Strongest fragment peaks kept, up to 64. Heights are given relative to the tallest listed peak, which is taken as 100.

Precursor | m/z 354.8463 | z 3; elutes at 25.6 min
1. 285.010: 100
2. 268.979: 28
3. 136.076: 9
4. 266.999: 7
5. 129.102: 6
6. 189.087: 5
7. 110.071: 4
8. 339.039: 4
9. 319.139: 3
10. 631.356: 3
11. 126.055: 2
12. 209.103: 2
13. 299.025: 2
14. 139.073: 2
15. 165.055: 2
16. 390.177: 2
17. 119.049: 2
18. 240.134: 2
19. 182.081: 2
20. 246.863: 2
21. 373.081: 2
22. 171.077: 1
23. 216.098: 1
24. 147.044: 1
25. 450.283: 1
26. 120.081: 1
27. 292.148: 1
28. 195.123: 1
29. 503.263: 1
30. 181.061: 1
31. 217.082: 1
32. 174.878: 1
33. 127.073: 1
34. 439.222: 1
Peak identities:
m/z 110.07: H immonium
m/z 136.08: Y immonium
m/z 182.08: y(1)
m/z 189.09: a(2)
m/z 217.08: b(2)
m/z 319.14: y(2)
m/z 390.18: y(3)
m/z 503.26: y(4)
m/z 631.36: y(5)
Peptide call: SESQKLAHY
Confidence: fairly high, 90%
Not ruled out: n/a
Modified residues: none | Elemental formula: C46H71N13O16 | Intensity explained: 15% | Cleavages seen: 6 of 8 | Protein: Zinc finger protein 346 (ZNF346, Q9UL40) | Species: Homo sapiens | Neutral mass: 1061.517 Da | Order not fixed by the main ion series: S1-E2, S3-Q4

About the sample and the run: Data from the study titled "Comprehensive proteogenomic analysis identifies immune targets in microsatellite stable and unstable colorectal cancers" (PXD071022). Sample from Homo sapiens. Recorded for this sample: material: primary tumor tissue (large intestine); clinical group: colorectal adenocarcinoma; extract: HLA class I peptides (W6/32 immunoprecipitation). The peptides were not produced by a protease digestion step. The spectra were recorded on Orbitrap Ascend.